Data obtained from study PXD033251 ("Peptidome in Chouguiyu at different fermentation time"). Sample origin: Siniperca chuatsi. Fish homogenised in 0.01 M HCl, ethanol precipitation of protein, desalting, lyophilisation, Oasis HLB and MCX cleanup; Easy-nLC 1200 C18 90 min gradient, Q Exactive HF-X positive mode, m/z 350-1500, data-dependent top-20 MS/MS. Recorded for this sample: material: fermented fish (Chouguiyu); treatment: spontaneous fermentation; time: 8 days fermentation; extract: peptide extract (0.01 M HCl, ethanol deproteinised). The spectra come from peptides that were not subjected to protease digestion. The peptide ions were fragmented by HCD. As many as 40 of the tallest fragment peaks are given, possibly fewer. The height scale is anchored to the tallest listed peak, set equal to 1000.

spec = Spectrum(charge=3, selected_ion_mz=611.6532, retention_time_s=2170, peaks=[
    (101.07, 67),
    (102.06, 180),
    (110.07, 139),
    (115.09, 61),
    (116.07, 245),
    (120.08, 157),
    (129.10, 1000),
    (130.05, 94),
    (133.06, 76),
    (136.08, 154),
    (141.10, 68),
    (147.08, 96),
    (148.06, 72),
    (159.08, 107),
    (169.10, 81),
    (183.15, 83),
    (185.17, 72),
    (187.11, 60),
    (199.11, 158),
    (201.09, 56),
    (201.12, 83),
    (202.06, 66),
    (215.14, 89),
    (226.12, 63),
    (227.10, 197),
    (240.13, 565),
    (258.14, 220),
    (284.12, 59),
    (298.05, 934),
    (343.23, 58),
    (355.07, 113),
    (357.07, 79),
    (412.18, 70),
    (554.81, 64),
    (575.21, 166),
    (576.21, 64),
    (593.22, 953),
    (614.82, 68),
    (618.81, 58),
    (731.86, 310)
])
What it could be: {"ASVIPEGQFIDNKKASE": "fairly high"}
Modifications: none; Mass error: +3.4 ppm; Protein match: Slow skeletal muscle myosin heavy chain (F6KPD8)
Fragment ions:
  101.07 Q immonium
  102.06 E immonium
  120.08 F immonium
  130.05 y1-H2O
  148.06 y1
  159.08 b2
  240.13 b3-H2O
  258.14 b3
  284.12 int(PEG)
  412.18 int(PEGQ)
  618.81 y11^2
  731.86 y13^2